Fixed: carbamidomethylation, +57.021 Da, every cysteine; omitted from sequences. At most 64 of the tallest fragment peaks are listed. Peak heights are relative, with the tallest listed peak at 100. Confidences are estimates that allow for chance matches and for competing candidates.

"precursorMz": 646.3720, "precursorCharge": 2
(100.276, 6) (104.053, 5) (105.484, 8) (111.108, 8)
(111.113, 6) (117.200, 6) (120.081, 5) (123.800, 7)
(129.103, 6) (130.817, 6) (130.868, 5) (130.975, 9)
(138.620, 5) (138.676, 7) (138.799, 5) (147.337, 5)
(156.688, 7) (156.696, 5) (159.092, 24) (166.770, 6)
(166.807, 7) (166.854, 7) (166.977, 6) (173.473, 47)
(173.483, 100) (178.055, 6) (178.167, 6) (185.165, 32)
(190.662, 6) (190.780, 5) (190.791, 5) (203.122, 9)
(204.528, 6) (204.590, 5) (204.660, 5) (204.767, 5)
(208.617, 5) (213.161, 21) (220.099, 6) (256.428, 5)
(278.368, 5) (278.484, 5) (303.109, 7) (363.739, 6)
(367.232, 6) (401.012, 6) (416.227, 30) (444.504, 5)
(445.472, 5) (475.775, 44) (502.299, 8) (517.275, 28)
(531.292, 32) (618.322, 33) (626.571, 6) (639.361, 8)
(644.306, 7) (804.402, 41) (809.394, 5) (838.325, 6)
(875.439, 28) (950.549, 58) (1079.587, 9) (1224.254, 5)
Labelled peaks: 502.299 y(4) | 639.361 y(5) | 950.549 y(8) | 475.775 y(8)^2+ | 1079.587 y(9) | 213.161 b(2) | 531.292 y(9)-H2O^2+ | 185.165 a(2)
Possible sequences:
  VLEPTIHDLVR [0.90]
Molecular formula: C58H98N16O17
Share of listed intensity explained: 26%
Bonds covered: 4 of 10
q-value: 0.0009
Order not fixed by the main ion series: V1-L2, P4-I6, D8-R11

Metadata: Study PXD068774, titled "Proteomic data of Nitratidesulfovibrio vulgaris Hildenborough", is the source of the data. Organism: Nitratidesulfovibrio vulgaris str. Hildenborough. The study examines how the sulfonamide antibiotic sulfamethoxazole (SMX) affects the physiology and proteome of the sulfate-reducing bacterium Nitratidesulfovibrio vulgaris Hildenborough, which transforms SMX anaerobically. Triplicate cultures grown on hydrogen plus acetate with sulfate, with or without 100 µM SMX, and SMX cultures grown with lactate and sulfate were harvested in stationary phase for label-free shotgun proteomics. Sample details: strain: Hildenborough DSM 644; material: whole cell pellet; treatment: no sulfamethoxazole; dose: 0 µM; medium: hydrogen, acetate, sulfate; time: day 31, late stationary phase; extract: tryptic digest of crude extract. Cleavage enzyme: trypsin. Tandem mass spectra were obtained on Orbitrap Fusion by means of HCD fragmentation.